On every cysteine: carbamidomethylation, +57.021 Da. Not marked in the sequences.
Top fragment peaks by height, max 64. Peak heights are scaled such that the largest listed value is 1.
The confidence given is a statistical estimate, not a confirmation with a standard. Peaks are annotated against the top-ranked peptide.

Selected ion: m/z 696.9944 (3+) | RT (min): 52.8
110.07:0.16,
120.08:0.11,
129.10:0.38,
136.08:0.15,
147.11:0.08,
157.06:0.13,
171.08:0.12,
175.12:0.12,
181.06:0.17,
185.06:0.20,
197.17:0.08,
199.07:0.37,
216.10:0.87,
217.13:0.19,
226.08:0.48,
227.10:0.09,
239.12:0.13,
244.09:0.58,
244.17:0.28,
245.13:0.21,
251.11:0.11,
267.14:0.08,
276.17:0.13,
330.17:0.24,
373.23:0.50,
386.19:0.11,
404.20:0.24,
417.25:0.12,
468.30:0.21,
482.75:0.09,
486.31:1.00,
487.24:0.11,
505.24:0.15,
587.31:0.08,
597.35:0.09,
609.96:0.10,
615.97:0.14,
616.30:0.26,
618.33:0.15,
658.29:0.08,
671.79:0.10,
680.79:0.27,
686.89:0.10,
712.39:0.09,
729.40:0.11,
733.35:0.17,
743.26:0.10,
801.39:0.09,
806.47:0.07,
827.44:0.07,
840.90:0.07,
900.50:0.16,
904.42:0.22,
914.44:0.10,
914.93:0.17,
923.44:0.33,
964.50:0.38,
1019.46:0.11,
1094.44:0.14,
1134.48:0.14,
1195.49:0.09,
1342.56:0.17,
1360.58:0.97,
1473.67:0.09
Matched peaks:
* 267.14 = y2 +TF
* 404.20 = y3 +H
* 505.24 = y4 +T
* 618.33 = y5 +L
* 733.35 = y6 +D
* 904.42 = y8 +GN
* 1019.46 = y9 +D
* 1134.48 = y10 +D
* 1360.58 = y12 +PE
* 680.79 = y12^2
* 1473.67 = y13 +I
* 801.39 = y14^2 +K
* 923.44 = y16^2 +PF
* 615.97 = y16^3
* 244.09 = b2 +NE
* 729.40 = b6
* 386.19 = y3-H2O
* 487.24 = y4-H2O
* 1342.56 = y12-H2O
* 671.79 = y12-H2O^2
* 914.44 = y16-H2O^2
* 914.93 = y16-NH3^2
* 226.08 = b2-H2O
* 216.10 = a2
* 217.13 = internal PF-CO
* 227.10 = internal EP
* 239.12 = internal TH
* 245.13 = internal PF
* 276.17 = internal FK
* 330.17 = internal DLT
* 373.23 = internal PFK
* 486.31 = internal PFKI
* 110.07 = Imm-H
* 120.08 = Imm-F
* 616.30 = y16^3 isotope
Best hit: NEPFKIPEDDGNDLTHTF
ID confidence: firm
Modified residues: none
Precursor mass error: +8.5 ppm

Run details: Source organism: Homo sapiens. Fragmented by HCD.